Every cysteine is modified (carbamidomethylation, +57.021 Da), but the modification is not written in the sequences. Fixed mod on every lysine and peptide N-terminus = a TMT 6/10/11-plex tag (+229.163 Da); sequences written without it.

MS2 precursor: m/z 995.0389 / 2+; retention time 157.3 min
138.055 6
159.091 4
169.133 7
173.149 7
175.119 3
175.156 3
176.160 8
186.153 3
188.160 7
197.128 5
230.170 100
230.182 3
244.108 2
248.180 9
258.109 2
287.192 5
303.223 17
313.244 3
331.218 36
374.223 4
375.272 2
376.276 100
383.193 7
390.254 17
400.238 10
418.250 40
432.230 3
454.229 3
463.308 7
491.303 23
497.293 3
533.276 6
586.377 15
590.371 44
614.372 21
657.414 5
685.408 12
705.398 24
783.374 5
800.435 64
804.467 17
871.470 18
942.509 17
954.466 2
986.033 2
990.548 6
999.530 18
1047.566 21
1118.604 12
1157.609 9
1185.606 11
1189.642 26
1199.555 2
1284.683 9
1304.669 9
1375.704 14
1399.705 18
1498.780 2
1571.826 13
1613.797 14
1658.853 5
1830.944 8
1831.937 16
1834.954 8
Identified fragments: 159.091 Imm-W | 169.133 int(PV-CO) | 197.128 int(PV) | 230.170 intact tag | 244.108 int(GW) | 258.109 int(ADA) | 303.223 a1 | 331.218 b1 | 376.276 y1 | 383.193 int(PVAD) | 390.254 a2 | 400.238 b2-H2O | 418.250 b2 | 454.229 int(PVADA) | 491.303 y2 | 497.293 b3-H2O | 586.377 a4 | 590.371 y3 | 614.372 b4 | 657.414 a5 | 685.408 b5 | 705.398 y4 | 800.435 b6 | 804.467 y5 | 871.470 b7 | 942.509 b8 | 986.033 p-H2O++ | 990.548 y6 | 999.530 b9 | 1047.566 y7 | 1118.604 y8 | 1157.609 a10 | 1185.606 b10 | 1189.642 y9 | 1284.683 b11 | 1304.669 y10 | 1375.704 y11 | 1399.705 b12 | 1498.780 b13 | 1571.826 y13 | 1613.797 b14 | 1658.853 y14
Leading candidate: TSPVADAAGWVDVDK
Confidence: near certain, 99%
PTMs: only the fixed ones | Formula: C83[13C]8H143N19[15N]2O28 | Calculated monoisotopic mass: 1988.0621 Da | Precursor mass error: +0.6 ppm | Matched intensity: 87% | Bond coverage: 13 of 14 | From protein: Sulfide:quinone oxidoreductase, mitochondrial (SQOR, Q9Y6N5) | Stretches of unproven order: P3-V4

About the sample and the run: The sample is from Homo sapiens. Sample conditions: material: lung tissue; clinical group: never-smoker lung adenocarcinoma without EGFR or ALK alteration; extract: tryptic peptides, high-pH reversed-phase fraction, global proteome; fraction: 9. The proteins had been digested by trypsin. Tandem mass spectra were obtained on Q Exactive by means of HCD fragmentation.